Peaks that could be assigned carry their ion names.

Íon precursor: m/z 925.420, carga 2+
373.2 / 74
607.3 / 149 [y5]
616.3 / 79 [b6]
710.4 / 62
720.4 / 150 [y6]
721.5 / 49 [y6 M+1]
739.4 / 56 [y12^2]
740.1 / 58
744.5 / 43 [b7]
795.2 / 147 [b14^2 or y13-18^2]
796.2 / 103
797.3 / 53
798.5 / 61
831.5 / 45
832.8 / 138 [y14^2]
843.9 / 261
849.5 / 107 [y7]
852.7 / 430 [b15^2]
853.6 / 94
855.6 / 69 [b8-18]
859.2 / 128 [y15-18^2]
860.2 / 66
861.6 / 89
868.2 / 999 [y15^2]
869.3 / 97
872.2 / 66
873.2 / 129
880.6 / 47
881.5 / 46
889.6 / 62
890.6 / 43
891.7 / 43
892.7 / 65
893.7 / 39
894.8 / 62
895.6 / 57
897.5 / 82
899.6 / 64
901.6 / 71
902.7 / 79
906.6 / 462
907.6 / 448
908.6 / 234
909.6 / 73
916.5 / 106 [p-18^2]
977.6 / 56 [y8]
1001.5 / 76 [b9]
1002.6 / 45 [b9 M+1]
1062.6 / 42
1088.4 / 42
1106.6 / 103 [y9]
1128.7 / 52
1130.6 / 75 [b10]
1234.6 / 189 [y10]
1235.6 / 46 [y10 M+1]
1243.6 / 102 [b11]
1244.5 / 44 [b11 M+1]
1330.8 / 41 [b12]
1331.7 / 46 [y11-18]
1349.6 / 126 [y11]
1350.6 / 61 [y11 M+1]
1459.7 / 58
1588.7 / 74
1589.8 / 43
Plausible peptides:
1. DAGEKDKEQELSEEDK (prob. 99%)
Molecular formula: C74H120N20O35
Calculated mass: 1848.8225 Da
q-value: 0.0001
Protein match: 26S proteasome non-ATPase regulatory subunit 2 (Psmd2, Q8VDM4)
Organism: Mus musculus
Precursor neutral mass: 1848.825 Da

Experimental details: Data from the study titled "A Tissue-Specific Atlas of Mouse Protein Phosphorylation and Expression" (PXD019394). Sample origin: Mus musculus. Recorded for this sample: run type: fraction series; material: brain; extract: whole proteome, in-gel tryptic digest; fraction: 5. Proteolysis: trypsin. Acquired on LTQ Orbitrap with CID. Fragment tolerance: 0.5 m/z.